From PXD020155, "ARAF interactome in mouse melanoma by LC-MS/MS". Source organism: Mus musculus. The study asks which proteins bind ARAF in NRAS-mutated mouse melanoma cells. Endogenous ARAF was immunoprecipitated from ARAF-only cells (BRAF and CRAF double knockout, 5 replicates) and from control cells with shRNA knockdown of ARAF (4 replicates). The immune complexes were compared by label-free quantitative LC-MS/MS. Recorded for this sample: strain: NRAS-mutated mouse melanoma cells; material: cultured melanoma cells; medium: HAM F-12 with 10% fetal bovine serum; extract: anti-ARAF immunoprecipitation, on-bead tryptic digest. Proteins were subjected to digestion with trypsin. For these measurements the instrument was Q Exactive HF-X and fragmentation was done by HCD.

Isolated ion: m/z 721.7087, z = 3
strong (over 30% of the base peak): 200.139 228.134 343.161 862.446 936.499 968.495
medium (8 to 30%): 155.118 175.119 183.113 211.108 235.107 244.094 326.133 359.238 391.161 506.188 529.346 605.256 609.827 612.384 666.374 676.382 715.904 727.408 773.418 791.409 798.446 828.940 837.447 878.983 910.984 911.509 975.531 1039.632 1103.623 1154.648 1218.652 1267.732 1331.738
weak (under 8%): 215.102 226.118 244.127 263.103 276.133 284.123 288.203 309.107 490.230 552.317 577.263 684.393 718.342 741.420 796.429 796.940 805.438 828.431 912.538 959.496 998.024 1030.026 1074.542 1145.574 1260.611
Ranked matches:
  NLDFQDVLDKLADM(+15.99)GIAIR | 99%
Mods: oxidation on M14
Elemental formula: C94H155N25O31S
Calculated mass: 2162.1042 Da
Cleavages seen: 16 of 18
Measured neutral mass: 2162.104 Da
Explained peaks:
y1: 175.119
a2: 200.139
b2-NH3: 211.108
int DV: 215.102
b2: 228.134
int DF-CO: 235.107
int QD: 244.094
int DK: 244.127
int DF: 263.103
int FQ: 276.133
y2: 288.203
b3-NH3: 326.133
b3: 343.161
y3: 359.238
int DFQ: 391.161
b4: 490.230
int DFQD: 506.188
y5: 529.346
y10^2+: 552.317
y11^2+: 609.827
y6-CH4SO: 612.384
y12^2+: 666.374
y6: 676.382
y13^2+: 715.904
y7-CH4SO: 727.408
y14-CH4SO^2+: 741.420
y14^2+: 773.418
y7: 791.409
y8-CH4SO: 798.446
y15-NH3^2+: 828.940
y15^2+: 837.447
y8: 862.446
y16-CH4SO^2+: 878.983
y16^2+: 910.984
y17-CH4SO^2+: 936.499
y17-H2O^2+: 959.496
y17^2+: 968.495
y9: 975.531
y10-CH4SO: 1039.632
y10: 1103.623
y11-CH4SO: 1154.648
y11: 1218.652
y12-CH4SO: 1267.732
y12: 1331.738